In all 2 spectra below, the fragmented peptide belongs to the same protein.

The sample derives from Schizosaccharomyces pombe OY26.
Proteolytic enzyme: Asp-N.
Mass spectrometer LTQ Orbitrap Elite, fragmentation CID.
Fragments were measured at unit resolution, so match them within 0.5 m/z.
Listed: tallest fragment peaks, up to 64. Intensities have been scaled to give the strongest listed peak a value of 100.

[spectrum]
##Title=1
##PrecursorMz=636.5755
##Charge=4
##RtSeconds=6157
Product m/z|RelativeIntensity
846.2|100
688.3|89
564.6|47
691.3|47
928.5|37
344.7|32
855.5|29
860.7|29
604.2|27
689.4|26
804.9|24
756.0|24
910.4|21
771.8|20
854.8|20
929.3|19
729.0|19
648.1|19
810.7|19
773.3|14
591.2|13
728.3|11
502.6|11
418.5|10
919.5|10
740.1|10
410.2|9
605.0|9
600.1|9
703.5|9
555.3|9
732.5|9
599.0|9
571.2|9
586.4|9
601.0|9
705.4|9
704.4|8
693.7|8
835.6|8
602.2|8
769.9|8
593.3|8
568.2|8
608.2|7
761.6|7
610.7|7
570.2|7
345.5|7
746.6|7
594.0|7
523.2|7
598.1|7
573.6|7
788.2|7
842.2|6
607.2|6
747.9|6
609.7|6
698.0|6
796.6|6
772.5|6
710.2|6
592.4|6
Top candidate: DKNLQEFEEKFQATFPLKAPY
Conf.: 99%
Explained peaks:
ion	m/z
y6 2+	344.7
y10 2+	568.2
y5	591.2
y5 isotope	592.4
y6	688.3
y6 isotope	689.4
b6-H2O	710.2
b6	728.3
b14 2+	854.8
b15-H2O 2+ or y8-NH3	919.5
b15 2+	928.5

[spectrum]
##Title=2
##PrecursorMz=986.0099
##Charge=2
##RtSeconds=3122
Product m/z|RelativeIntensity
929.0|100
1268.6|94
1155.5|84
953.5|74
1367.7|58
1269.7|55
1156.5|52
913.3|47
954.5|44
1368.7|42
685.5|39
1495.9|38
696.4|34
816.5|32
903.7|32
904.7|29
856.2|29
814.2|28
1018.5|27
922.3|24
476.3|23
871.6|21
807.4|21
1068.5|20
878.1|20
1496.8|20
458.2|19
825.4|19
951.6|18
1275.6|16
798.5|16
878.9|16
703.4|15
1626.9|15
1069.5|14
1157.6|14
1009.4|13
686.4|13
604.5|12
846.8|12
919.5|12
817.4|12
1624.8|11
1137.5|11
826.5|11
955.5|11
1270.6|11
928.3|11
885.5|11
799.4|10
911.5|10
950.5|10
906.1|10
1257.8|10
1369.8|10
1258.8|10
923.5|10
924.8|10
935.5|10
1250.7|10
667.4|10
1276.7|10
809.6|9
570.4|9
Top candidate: DTKMKVISDKEGYESLK
Conf.: 99%
Explained peaks:
ion	m/z
b4-H2O	458.2
b4 or y4	476.3
y6	696.4
b6	703.4
b7-H2O	798.5
y7-H2O	807.4
b7	816.5
b7 isotope	817.4
y7	825.4
y7 isotope	826.5
y15 2+	878.1
b8-H2O	885.5
y8-H2O	935.5
y8	953.5
y8 isotope	954.5
b9	1018.5
y9	1068.5
y9 isotope	1069.5
y10	1155.5
y10 isotope	1156.5
y11-H2O	1250.7
b11-H2O	1257.8
b11-H2O isotope	1258.8
y11	1268.6
y11 isotope	1269.7
b11	1275.6
b11 isotope	1276.7
y12	1367.7
y12 isotope	1368.7
y13	1495.9
y13 isotope	1496.8
b14	1624.8
y14	1626.9

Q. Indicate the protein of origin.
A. Probable mannosyl-oligosaccharide glucosidase (SPAC6G10.09, O14255).

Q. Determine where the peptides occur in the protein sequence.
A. DTKMKVISDKEGYESLK (236-252), DKNLQEFEEKFQATFPLKAPY (307-327).

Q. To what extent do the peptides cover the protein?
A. 5% of the protein: 38 of 808 residues.